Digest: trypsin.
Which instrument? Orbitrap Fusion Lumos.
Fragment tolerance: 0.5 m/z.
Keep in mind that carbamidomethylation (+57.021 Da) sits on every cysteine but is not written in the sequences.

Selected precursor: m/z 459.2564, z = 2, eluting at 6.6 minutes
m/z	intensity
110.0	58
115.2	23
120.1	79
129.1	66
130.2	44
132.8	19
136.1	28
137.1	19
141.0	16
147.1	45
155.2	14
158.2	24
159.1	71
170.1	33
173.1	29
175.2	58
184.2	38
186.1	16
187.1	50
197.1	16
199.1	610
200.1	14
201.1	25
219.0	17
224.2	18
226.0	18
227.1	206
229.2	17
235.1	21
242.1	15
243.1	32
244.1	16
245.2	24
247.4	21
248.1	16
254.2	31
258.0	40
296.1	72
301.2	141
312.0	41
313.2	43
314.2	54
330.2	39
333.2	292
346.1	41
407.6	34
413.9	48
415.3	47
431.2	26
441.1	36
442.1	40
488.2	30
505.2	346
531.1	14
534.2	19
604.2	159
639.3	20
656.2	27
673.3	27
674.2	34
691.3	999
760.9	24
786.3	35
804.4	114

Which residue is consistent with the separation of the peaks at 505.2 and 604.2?
The gap is 99.0, which matches valine (V), residue mass 99.1.

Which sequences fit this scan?
LLSVGDGTR
Confidence in the match: very high, 99%
Competing matches: none found

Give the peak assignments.
691.3 (y7) | 199.1 (a2) | 505.2 (y5) | 333.2 (y3) | 227.1 (b2) | 604.2 (y6) | 804.4 (y8) | 296.1 (b3-H2O) | 175.2 (y1) | 314.2 (b3) | 346.1 (y7(2+)) | 488.2 (y5-NH3) | 673.3 (y7-H2O) | 431.2 (y4-NH3) | 158.2 (y1-NH3)

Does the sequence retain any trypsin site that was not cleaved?
It has none.

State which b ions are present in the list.
b2 and b3.

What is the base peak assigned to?
Peak at m/z 691.3, assigned y7: the last 7 residues (SVGDGTR), charge 1+.

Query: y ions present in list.
y1, y3, y5, y6, y7 and y8.